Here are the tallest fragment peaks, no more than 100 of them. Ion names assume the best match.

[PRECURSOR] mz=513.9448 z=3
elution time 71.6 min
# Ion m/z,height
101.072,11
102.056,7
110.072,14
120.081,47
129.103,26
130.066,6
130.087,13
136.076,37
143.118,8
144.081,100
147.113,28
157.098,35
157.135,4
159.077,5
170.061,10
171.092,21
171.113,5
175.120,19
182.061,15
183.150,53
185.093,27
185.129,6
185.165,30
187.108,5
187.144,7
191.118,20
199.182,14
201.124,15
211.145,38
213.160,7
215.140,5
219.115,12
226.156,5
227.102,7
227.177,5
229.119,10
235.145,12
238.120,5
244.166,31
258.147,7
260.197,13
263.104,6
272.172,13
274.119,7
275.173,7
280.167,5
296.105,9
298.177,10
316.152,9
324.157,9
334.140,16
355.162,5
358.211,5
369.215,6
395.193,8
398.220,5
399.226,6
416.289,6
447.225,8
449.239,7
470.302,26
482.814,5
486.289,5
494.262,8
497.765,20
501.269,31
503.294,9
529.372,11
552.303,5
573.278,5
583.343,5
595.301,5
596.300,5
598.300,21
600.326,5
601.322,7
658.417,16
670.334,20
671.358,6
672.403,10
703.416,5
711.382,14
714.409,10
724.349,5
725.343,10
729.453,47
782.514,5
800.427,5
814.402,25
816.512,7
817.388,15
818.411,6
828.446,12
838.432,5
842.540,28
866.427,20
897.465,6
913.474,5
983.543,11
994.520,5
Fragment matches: 101.072 (Imm-Q), 102.056 (Imm-E), 120.081 (Imm-F), 129.103 (y1-H2O+), 130.087 (y1-NH3+), 147.113 (y1+), 191.118 (a2+), 219.115 (b2+), 258.147 (y2-NH3+), 275.173 (y2+), 334.140 (b3+), 447.225 (b4+), 449.239 (y8++), 497.765 (y9++), 501.269 (y4+), 800.427 (y7+), 897.465 (y8+), 994.520 (y9+)
Ranked matches:
  AFDLVPPEAVPEQK: 0.99
Modified residues: none
Formula: C71H110N16O22
Monoisotopic mass: 1538.7981 Da
Mass error: +9.4 ppm
Protein match: Phosphopentomutase (PGM2, Q96G03)
Protein positions: 269-282
Organism: Homo sapiens
Order not fixed by the main ion series: A1-F2, E8-V10, P11-E12

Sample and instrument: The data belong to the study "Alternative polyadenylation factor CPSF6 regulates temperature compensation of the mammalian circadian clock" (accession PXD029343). The sample derives from Homo sapiens. Conditions of this sample: strain: U-2 OS; material: cells. Protein cleavage by trypsin. Recorded with HCD fragmentation (instrument: Q Exactive HF).